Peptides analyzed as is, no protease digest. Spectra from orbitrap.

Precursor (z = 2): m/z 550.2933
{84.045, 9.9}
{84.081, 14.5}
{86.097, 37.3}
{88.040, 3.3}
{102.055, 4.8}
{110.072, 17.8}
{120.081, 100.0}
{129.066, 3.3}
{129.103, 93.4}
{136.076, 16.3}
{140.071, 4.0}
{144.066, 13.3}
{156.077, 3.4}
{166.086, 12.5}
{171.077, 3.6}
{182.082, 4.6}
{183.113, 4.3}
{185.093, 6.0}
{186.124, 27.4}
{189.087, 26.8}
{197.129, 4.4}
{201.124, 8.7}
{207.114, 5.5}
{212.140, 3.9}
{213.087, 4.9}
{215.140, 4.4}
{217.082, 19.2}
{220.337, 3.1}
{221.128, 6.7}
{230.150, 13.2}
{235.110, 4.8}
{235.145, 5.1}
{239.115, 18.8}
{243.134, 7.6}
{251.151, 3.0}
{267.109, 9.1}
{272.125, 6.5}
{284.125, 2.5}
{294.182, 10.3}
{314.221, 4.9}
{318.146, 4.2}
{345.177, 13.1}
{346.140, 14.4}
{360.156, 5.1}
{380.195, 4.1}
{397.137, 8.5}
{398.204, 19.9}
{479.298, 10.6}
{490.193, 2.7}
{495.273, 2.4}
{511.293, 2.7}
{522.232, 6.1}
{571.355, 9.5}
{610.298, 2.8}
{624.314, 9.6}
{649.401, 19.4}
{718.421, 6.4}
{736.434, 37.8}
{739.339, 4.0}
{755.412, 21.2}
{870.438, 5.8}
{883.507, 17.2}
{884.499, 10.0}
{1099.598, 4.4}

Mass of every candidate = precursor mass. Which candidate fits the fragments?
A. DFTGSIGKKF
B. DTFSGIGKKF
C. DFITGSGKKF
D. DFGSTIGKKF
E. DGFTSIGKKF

B, which is DTFSGIGKKF. b and y ions matched to peaks: 4 for A, 7 for B, 3 for C, 3 for D and 3 for E.

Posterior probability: 0.99
Annotation: 166.086 [y1] | 294.182 [y2] | 479.298 [y4] | 649.401 [y6] | 736.434 [y7] | 883.507 [y8] | 217.082 [b2] | 718.421 [y7-H2O] | 346.140 [b3-H2O] | 490.193 [b5-H2O] | 88.040 [a1] | 189.087 [a2] | 314.221 [int(GKK)] | 84.081 [imm. K-NH3] | 86.097 [imm. L/I] | 120.081 [imm. F]